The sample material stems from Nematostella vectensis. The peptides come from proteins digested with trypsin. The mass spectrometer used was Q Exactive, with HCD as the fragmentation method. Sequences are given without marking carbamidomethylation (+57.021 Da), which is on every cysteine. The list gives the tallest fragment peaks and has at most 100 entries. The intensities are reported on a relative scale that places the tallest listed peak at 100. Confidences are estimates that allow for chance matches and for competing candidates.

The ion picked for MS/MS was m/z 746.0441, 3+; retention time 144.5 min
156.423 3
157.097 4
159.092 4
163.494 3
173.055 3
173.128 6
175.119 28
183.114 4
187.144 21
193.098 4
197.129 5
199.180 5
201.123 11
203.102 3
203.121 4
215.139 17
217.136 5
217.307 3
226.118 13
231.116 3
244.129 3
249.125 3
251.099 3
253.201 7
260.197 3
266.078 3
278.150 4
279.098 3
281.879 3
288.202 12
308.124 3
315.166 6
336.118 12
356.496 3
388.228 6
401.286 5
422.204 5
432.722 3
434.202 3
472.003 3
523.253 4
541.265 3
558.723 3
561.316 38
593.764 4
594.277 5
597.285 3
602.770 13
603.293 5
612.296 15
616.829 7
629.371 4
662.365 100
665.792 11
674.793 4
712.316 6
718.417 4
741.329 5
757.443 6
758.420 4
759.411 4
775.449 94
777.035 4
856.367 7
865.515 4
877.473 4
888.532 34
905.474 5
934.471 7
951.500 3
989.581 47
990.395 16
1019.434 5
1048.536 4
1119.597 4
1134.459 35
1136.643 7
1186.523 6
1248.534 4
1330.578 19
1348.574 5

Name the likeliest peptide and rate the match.
SGPPTTAEDYDITLLTCLLR
Conf.: high, 99%

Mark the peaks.
175.119 -> y1+; 187.144 -> int. IT-CO; 197.129 -> int. IT-H2O; 203.102 -> int. TT; 215.139 -> int. IT; 279.098 -> int. DY; 288.202 -> y2+; 388.228 -> y6++; 401.286 -> y3+; 422.204 -> b5-H2O+; 523.253 -> b6-H2O+; 541.265 -> b6+; 561.316 -> y4+; 597.285 -> int. PPTTAE; 612.296 -> b7+; 662.365 -> y5+; 757.443 -> y6-H2O+; 758.420 -> y6-NH3+; 775.449 -> y6+; 856.367 -> b9+; 888.532 -> y7+; 989.581 -> y8+; 1019.434 -> b10+; 1134.459 -> b11+; 1330.578 -> b13-H2O+; 1348.574 -> b13+

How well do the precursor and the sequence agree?
Taking 746.0437 as the calculated m/z, the error equals +0.5 ppm.

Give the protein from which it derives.
NACHT domain-containing protein (NEMVEDRAFT_v1g219373, A7SY65), residues 73 to 92; the same sequence is also encoded elsewhere (other genes: 3).

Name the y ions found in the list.
y1, y2, y3, y4, y5, y6, y7 and y8.

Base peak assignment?
mz=662.365; ion=y5+; description=the last 5 residues (TCLLR), charge 1+